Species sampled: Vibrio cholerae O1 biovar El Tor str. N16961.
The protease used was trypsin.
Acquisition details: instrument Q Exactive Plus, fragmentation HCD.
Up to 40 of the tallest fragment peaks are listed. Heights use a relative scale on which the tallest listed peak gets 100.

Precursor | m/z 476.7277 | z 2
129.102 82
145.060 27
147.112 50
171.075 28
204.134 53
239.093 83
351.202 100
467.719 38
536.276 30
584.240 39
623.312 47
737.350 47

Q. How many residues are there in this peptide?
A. Number of residues: 10.

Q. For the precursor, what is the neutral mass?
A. 951.441 Da; that is (m/z − 1.00728) times 2.

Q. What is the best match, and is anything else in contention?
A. QSGGSGQFGK
Certainty: high
Other candidates: none

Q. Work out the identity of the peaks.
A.
129.102 → y1-H2O
145.060 → int SG
147.112 → y1
204.134 → y2
351.202 → y3
467.719 → precursor-H2O 2+
536.276 → y5
584.240 → b7-H2O
623.312 → y6
737.350 → y8